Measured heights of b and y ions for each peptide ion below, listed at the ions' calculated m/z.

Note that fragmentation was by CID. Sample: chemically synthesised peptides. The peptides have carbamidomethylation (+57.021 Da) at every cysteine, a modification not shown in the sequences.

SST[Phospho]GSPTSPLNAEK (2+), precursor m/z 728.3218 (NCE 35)
276.155;1 "y2"
347.193;4 "y3"
356.085;6 "b3"
413.107;2 "b4"
430.230;5 "y8++"
461.235;6 "y4"
478.756;4 "y9++"
500.139;29 "b5"
522.272;2 "y10++"
550.783;2 "y11++"
574.320;2 "y5"
597.192;2 "b6"
641.290;3 "y12++"
671.372;25 "y6"
684.806;3 "y13++"
698.239;4 "b7"
758.404;18 "y7"
785.271;5 "b8"
859.452;4 "y8"
956.505;100 "y9"
995.408;1 "b10"
1043.537;4 "y10"
1100.558;9 "y11"
1109.451;3 "b11"
1180.488;1 "b12"
1309.531;3 "b13"

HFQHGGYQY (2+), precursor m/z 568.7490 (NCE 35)
285.135;5 "b2"
310.140;2 "y2"
332.651;3 "b6++"
413.193;2 "b3"
414.183;10 "b7++"
478.212;100 "b8++"
550.252;7 "b4"
587.246;1 "y5"
607.274;2 "b5"
664.295;4 "b6"
724.305;3 "y6"
827.358;13 "b7"
852.363;1 "y7"
955.417;2 "b8"
999.432;3 "y8"

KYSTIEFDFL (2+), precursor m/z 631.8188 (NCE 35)
279.170;36 "y2"
292.166;5 "b2"
297.168;2 "b5++"
379.198;6 "b3"
394.197;17 "y3"
435.224;2 "b7++"
480.245;9 "b4"
492.737;22 "b8++"
541.266;44 "y4"
566.271;56 "b9++"
593.329;100 "b5"
670.308;51 "y5"
722.372;77 "b6"
783.392;8 "y6"
869.440;72 "b7"
884.440;7 "y7"
971.472;7 "y8"
984.467;80 "b8"
1131.536;69 "b9"

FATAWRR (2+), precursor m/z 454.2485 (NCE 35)
175.119;90 "y1"
219.113;52 "b2"
294.672;19 "y4++"
320.160;24 "b3"
331.220;13 "y2"
345.196;78 "y5++"
367.193;4 "b6++"
380.714;42 "y6++"
391.198;6 "b4"
517.299;30 "y3"
577.277;9 "b5"
588.336;15 "y4"
689.384;31 "y5"
733.378;100 "b6"
760.421;10 "y6"

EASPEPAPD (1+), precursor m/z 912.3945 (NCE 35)
399.187;49 "y4"
514.214;7 "b5"
528.230;3 "y5"
611.267;7 "b6"
625.283;83 "y6"
682.304;100 "b7"
712.315;43 "y7"
779.357;21 "b8"
783.352;4 "y8"

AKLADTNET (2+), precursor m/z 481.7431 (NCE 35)
200.139;5 "b2"
249.108;1 "y2"
313.223;2 "b3"
363.151;3 "y3"
384.261;15 "b4"
422.214;10 "b8++"
446.225;2 "y8++"
464.199;100 "y4"
499.287;8 "b5"
579.226;13 "y5"
600.335;6 "b6"
650.263;2 "y6"
714.378;3 "b7"
763.347;6 "y7"
843.421;21 "b8"

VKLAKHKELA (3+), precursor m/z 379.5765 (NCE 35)
228.171;4 "b2"
270.697;6 "b5++"
299.171;20 "y5++"
341.255;8 "b3"
363.219;5 "y6++"
398.737;5 "y7++"
403.274;2 "b7++"
412.292;3 "b4"
455.279;100 "y8++"
460.277;4 "y4"
467.795;4 "b8++"
519.327;26 "y9++"
524.337;37 "b9++"
540.387;5 "b5"
597.336;8 "y5"

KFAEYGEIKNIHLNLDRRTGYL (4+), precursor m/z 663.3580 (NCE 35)
348.671;1 "b6++"
383.222;15 "y6++"
453.234;2 "y4"
528.958;4 "y13+++"
533.782;1 "b9++"
554.299;1 "y9++"
571.657;6 "y14+++"
590.803;1 "b10++"
609.336;29 "y5"
610.841;3 "y10++"
647.346;2 "b11++"
652.366;2 "y16+++"
671.373;1 "y17+++"
679.370;9 "y11++"
725.727;20 "y18+++"
735.912;8 "y12++"
765.437;2 "y6"
768.741;11 "y19+++"
792.934;72 "y13++"
825.378;8 "b7"
840.443;2 "b21+++"
841.443;100 "y21+++"
856.981;11 "y14++"
913.523;3 "y15++"
938.462;5 "b8"
943.494;6 "b16++"
1006.555;6 "y17++"
1066.557;1 "b9"
1088.087;4 "y18++"
1152.608;2 "y19++"

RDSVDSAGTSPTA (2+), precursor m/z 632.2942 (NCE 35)
191.103;1 "y2"
288.155;43 "y3"
375.187;23 "y4"
458.236;7 "b4"
476.235;2 "y5"
533.257;14 "y6"
537.247;3 "b11++"
573.263;7 "b5"
587.770;35 "b12++"
604.294;6 "y7"
660.295;6 "b6"
691.326;5 "y8"
731.332;23 "b7"
788.353;6 "b8"
806.353;4 "y9"
889.401;44 "b9"
976.433;100 "b10"